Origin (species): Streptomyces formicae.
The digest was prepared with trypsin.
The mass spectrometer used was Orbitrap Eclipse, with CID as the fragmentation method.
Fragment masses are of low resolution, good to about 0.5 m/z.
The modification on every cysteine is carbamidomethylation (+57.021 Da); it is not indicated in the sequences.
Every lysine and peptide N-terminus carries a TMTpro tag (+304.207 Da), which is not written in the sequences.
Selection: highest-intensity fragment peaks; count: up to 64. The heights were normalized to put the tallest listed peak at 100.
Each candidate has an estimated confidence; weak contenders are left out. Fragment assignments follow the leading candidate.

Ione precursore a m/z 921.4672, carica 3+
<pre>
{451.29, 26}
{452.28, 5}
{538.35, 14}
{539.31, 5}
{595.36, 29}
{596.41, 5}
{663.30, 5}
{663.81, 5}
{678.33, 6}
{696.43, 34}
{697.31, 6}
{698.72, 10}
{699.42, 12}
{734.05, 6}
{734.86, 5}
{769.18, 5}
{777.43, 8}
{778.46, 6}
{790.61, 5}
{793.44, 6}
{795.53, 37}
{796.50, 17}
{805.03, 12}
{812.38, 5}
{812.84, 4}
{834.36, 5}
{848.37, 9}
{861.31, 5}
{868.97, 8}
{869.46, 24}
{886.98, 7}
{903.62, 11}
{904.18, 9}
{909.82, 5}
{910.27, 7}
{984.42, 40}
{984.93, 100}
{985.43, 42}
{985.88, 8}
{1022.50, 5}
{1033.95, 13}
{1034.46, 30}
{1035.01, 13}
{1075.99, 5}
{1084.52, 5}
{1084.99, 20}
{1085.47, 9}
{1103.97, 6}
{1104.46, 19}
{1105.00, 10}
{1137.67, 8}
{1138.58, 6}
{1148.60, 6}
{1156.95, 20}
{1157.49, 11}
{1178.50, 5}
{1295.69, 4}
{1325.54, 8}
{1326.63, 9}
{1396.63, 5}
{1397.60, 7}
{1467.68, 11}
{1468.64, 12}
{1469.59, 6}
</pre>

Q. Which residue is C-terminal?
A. That is lysine (K).

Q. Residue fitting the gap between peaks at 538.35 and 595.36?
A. The distance between the peaks is 57.01, which fits the residue mass of glycine (G), 57.02.

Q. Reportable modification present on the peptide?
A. No, none to report.

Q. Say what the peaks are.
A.
y1	451.29
y1 13C	452.28
y2	538.35
y2 13C	539.31
y3	595.36
y3 13C	596.41
y4-H2O	678.33
y4	696.43
y4 13C	697.31
y5-H2O	777.43
y5	795.53
y5 13C	796.50
b15++	984.93
y7	1022.50
b16++	1034.46
b17++	1084.99
b18-H2O++	1103.97
y8	1137.67
y8 13C	1138.58
b7	1178.50
y10	1295.69
b8	1325.54
b9	1396.63
b10	1467.68
b10 13C	1468.64

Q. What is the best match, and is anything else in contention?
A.
1. ETSFYDMFAASADNIVTGSK [high, 99%]